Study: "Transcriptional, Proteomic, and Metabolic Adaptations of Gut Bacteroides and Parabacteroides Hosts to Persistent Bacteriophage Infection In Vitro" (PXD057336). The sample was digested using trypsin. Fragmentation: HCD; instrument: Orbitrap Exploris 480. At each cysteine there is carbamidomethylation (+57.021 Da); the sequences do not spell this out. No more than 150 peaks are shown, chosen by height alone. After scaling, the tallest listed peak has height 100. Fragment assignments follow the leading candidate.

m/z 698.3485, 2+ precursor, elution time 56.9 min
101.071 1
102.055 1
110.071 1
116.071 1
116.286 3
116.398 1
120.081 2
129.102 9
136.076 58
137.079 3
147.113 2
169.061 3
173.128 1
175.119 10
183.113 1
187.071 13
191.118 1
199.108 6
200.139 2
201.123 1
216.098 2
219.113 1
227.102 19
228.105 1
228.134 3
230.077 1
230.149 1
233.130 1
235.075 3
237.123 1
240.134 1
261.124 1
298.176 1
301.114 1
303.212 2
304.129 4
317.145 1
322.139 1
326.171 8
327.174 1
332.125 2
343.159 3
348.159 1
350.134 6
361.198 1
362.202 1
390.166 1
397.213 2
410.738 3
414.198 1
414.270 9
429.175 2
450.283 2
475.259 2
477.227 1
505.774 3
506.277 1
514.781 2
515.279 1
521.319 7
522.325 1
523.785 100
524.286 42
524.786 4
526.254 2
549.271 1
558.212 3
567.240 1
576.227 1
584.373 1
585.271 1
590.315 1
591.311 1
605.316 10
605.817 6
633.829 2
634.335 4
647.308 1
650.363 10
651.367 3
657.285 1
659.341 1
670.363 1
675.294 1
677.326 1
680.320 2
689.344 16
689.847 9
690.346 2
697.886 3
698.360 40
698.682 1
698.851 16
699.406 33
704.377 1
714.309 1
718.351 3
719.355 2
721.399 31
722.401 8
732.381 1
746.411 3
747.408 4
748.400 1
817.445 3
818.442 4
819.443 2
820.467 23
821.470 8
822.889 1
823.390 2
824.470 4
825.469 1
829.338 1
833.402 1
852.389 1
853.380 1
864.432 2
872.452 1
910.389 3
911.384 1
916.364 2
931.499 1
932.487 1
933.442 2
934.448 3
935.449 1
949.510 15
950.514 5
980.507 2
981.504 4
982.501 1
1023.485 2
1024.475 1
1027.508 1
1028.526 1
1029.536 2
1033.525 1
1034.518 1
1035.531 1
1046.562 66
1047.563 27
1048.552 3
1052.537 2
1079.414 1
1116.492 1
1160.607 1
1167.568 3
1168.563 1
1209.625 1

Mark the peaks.
175.119  y1
303.212  y2
450.283  y3
521.319  y4
650.363  y5
721.399  y6
820.467  y7
410.738  y7^2
949.510  y8
475.259  y8^2
1046.562  y9
523.785  y9^2
1209.625  y10
605.316  y10^2
633.829  y11^2
187.071  b2
350.134  b3
576.227  b5
675.294  b6
704.377  y6-NH3
931.499  y8-H2O
932.487  y8-NH3
1029.536  y9-NH3
514.781  y9-H2O^2
169.061  b2-H2O
332.125  b3-H2O
429.175  b4-H2O
657.285  b6-H2O
102.055  a1
322.139  a3
647.308  a6
689.344  precursor-H2O^2
191.118  int(AF-CO)
199.108  int(PE-CO)
219.113  int(AF)
227.102  int(PE)
233.130  int(YP-CO)
261.124  int(YP)
326.171  int(PEV)
390.166  int(YPE)
526.254  int(PEVAE)
120.081  immonium F
136.076  immonium Y
137.079  immonium Y+i
228.105  int(PE)+i
327.174  int(PEV)+i
515.279  y9-H2O^2+i
522.325  y4+i
524.286  y9^2+i
524.786  y9^2+2i
605.817  y10^2+i
651.367  y5+i
689.847  precursor-H2O^2+i
690.346  precursor-H2O^2+2i
722.401  y6+i
821.470  y7+i
950.514  y8+i
1047.563  y9+i

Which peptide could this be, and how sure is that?
1. EGYPEVAEAFKR, probability 99%
Likely interfering peptide: LNDAYAGVIDQSK, charge 2, m/z 697.35; its peaks: y1 147.113, b2 228.134, b3 343.159, y3 362.202, b4 414.198, y4 477.227, y5 590.315, y8 817.445, y9 980.507